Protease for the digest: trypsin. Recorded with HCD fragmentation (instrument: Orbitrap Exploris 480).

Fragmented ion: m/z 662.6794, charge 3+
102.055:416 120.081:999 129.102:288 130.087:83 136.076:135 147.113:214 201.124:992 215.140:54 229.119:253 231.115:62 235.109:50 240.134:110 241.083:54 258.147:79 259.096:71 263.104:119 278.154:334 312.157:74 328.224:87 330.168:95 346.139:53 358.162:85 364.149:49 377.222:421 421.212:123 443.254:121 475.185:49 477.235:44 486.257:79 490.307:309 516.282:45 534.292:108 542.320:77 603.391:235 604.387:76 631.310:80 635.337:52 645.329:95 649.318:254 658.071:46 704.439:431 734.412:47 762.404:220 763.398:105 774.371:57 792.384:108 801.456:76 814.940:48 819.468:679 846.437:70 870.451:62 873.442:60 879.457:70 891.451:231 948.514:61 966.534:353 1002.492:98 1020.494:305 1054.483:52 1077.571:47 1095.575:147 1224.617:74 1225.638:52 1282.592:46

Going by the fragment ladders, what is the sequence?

Precursor: m/z 662.6794; charge: 3+; neutral mass: 1985.016 Da.

y series, C-terminal end first, starting from the mass of water plus a proton (19.018):
y1 147.113: +128.095 = K
y2 278.154: +131.041 = M
y3 377.222: +99.068 = V
y4 490.307: +113.085 = L/I
y5 603.391: +113.084 = L/I
y6 704.439: +101.048 = T
y7 819.468: +115.029 = D
y8 966.534: +147.066 = F
y9 1095.575: +129.041 = E
y10 1224.617: +129.042 = E
Step from the last y ion to MH+: 761.41 = an open gap

Stepping through the b ions from the N-terminus, beginning from a proton (1.007):
b2 229.119: +228.112 = maybe D + L/I, or E + V, or M + P; order not shown
b3 358.162: +129.043 = E
b4 486.257: +128.095 = K
b5 649.318: +163.061 = Y
b6 762.404: +113.086 = L/I
b7 891.451: +129.047 = E
b8 1020.494: +129.043 = E
b10 1282.592: +262.098 = maybe D + F, or M + M; order not shown

Partial sequence: (228.112 Da)EKYLEEFDTLLVMK. L = Leu or Ile.

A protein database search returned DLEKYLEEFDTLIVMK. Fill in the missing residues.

228.112 Da is DL, whose residues add up to 228.111.
Whole peptide: calculated 1985.007 Da, measured 1985.016.

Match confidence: confident, 99%
Assignments:
y1 +K: 147.113
y2 +M: 278.154
y3 +V: 377.222
y4 +I: 490.307
y5 +L: 603.391
y6 +T: 704.439
y7 +D: 819.468
y8 +F: 966.534
y9 +E: 1095.575
y10 +E: 1224.617
y13(2+) +KYL: 814.940
y14(2+) +E: 879.457
b2 +DL: 229.119
b3 +E: 358.162
b4 +K: 486.257
b5 +Y: 649.318
b6 +L: 762.404
b7 +E: 891.451
b8 +E: 1020.494
b10 +FD: 1282.592
y1-H2O: 129.102
y1-NH3: 130.087
y7-H2O: 801.456
y9-H2O: 1077.571
y14-H2O(2+): 870.451
b5-H2O: 631.310
b7-H2O: 873.442
a2: 201.124
a3: 330.168
a6: 734.412
int TL: 215.140
int VM: 231.115
int FD-CO: 235.109
int EK-H2O: 240.134
int EK: 258.147
int FD: 263.104
int TLI: 328.224
int FDT-H2O: 346.139
int FDT: 364.149
int EKY: 421.212
int DTLI: 443.254
int FDTL: 477.235
int LEKY: 534.292
E immonium: 102.055
F immonium: 120.081
Y immonium: 136.076